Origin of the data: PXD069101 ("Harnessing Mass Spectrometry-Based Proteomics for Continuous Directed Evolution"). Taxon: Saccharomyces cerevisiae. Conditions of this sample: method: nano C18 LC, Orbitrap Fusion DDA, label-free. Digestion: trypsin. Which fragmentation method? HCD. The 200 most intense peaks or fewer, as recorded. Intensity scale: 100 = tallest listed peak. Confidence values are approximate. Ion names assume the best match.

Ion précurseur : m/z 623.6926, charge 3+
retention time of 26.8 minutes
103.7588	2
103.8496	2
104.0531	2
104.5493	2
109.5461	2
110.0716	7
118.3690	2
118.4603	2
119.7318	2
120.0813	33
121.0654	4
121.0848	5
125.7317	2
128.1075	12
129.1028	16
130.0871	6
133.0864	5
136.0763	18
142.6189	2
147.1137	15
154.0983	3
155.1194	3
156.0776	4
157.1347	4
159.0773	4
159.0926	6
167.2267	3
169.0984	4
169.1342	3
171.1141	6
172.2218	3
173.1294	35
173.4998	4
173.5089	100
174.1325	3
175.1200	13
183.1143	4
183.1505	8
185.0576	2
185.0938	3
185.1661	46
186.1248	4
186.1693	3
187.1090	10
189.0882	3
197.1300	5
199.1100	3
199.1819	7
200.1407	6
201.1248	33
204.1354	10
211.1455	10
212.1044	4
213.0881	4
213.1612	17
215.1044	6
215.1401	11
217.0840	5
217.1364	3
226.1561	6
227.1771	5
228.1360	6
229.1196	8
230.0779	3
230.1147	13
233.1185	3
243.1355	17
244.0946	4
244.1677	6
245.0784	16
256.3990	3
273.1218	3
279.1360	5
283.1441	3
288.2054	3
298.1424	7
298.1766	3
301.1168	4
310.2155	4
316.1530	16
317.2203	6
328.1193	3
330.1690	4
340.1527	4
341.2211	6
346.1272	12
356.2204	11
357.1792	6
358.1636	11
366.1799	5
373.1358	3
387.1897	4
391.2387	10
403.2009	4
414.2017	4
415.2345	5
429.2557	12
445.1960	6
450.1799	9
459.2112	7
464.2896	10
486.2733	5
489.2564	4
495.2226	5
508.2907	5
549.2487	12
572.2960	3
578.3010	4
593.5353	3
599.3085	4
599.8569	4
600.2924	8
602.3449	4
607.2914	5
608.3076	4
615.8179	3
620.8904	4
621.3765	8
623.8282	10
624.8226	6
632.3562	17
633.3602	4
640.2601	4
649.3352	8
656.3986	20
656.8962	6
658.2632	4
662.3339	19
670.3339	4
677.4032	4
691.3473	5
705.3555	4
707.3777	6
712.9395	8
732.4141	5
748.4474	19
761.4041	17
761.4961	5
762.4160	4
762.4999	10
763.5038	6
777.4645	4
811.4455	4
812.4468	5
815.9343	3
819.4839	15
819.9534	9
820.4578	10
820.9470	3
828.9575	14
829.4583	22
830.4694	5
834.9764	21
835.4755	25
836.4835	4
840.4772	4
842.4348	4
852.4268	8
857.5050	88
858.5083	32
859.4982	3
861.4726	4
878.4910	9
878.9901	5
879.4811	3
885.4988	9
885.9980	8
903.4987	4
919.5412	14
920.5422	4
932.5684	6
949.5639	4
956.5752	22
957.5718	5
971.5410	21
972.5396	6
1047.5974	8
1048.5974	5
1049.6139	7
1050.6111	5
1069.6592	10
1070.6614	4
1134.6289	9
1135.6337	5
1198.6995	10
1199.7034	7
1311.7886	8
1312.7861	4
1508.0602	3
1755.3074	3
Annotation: {"120.0813": "imm. F", "121.0848": "imm. F isotope", "173.1294": "a2", "174.1325": "a2 isotope", "175.1200": "y1", "183.1143": "b2-H2O", "201.1248": "b2", "298.1424": "b3-H2O", "310.2155": "internal LVP", "316.1530": "b3", "340.1527": "internal DEI-H2O", "346.1272": "internal TDE", "356.2204": "internal EIL", "358.1636": "internal DEI", "429.2557": "y7^2", "445.1960": "b4", "459.2112": "internal TDEI", "599.8569": "y10^2", "632.3562": "y5", "633.3602": "y5 isotope", "656.3986": "y11^2", "656.8962": "y11^2 isotope", "712.9395": "y12^2", "777.4645": "y13^2", "834.9764": "y14^2", "835.4755": "y14^2 isotope", "840.4772": "y7-NH3", "857.5050": "y7", "858.5083": "y7 isotope", "885.4988": "y15^2", "885.9980": "y15^2 isotope", "956.5752": "y8", "957.5718": "y8 isotope", "1069.6592": "y9", "1070.6614": "y9 isotope", "1198.6995": "y10", "1199.7034": "y10 isotope", "1311.7886": "y11", "1312.7861": "y11 isotope"}
Best hit: VTDEILELVPKPNVFR
Conf.: very high, 99%
PTMs: none | Theoretical neutral mass: 1868.0407 Da | Mass error: +8.1 ppm | Explained intensity: 33% | Bonds covered: 11 of 15 | From protein: Poly(A) polymerase (PAP1, P29468) | Residues: 193-208 | Observed mass: 1868.056 Da | Order not fixed by the main ion series: P10-K11, P12-F15